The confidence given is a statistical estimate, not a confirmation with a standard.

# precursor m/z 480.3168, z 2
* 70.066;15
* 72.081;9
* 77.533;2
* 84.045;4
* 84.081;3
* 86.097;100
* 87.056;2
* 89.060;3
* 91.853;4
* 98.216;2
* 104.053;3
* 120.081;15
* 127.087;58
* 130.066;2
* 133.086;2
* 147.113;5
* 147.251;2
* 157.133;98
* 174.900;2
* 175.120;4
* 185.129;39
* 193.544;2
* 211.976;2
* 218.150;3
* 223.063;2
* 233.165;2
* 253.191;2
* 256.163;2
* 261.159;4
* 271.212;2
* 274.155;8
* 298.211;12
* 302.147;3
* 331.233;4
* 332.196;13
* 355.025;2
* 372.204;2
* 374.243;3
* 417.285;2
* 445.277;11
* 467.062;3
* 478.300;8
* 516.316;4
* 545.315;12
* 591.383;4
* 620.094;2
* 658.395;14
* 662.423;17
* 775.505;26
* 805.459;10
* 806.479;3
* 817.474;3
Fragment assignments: 84.081 (immonium K-NH3), 86.097 (immonium L/I), 120.081 (immonium F), 147.113 (y1), 157.133 (a2), 185.129 (b2), 218.150 (y2), 233.165 (internal LF-CO), 261.159 (internal LF), 298.211 (b3), 331.233 (y3), 332.196 (internal ALF), 374.243 (internal LFL), 445.277 (internal LALF), 478.300 (y4), 591.383 (y5), 662.423 (y6), 775.505 (y7)
First choice: AILALFLAK - almost certain
Calculated mass: 958.6215 Da | Mass error: -2.6 ppm | Intensity explained: 65% | Cleavages seen: 7 of 8 | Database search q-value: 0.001 | Organism: Saccharomyces cerevisiae | Measured neutral mass: 958.619 Da

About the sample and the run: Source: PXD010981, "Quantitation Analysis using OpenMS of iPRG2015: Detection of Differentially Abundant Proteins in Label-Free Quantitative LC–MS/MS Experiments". Material from Saccharomyces cerevisiae was analysed. Experimental condition: strain: S288c (ATCC 204508); material: tryptic digest of whole cells with spiked-in protein digests; spike-in mixture: sample 1. The peptides result from digestion with trypsin. Precursors were fragmented using HCD; instrument: Q Exactive.